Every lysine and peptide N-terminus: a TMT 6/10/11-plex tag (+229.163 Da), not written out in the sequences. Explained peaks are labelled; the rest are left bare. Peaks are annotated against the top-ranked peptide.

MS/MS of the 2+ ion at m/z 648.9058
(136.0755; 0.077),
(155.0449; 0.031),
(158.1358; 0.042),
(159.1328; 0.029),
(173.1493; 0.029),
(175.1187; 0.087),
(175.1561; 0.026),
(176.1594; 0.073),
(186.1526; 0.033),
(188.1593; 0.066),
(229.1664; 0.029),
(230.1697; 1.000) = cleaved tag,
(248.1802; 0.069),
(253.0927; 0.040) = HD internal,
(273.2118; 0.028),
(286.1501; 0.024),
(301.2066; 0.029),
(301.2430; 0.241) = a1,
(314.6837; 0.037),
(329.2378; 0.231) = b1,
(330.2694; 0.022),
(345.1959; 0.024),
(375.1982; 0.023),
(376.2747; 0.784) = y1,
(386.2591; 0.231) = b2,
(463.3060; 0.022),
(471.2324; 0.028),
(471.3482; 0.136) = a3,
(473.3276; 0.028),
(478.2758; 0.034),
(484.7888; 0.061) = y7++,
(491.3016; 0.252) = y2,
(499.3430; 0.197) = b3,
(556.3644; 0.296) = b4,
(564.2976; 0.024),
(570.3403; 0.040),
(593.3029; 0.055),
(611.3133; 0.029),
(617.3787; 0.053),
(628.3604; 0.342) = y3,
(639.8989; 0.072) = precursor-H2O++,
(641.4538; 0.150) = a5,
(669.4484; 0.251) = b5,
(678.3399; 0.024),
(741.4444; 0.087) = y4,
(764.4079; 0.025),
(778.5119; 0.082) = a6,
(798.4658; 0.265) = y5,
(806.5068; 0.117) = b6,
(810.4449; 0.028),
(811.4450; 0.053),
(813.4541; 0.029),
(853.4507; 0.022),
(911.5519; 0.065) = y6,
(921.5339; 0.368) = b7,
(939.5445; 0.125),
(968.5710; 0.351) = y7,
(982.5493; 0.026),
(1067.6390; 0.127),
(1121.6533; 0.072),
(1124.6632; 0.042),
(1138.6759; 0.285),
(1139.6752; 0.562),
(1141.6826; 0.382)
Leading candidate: VGLGLHDK (very high)
Chemical formula: C53[13C]8H103N13[15N]2O15
Theoretical neutral mass: 1295.7967 Da
Precursor mass error: +0.3 ppm
Matched intensity: 66%
Residues the ladder does not order: none

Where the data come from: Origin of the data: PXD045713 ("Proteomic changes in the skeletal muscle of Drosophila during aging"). This one is from Drosophila melanogaster. Sample details: run type: fraction series; strain: w1118; material: thorax (skeletal muscle), male; mixed conditions: age 1 week and 8 weeks; fraction: 1. The proteins were cleaved with trypsin. For these measurements the instrument was Orbitrap Fusion and fragmentation was done by HCD.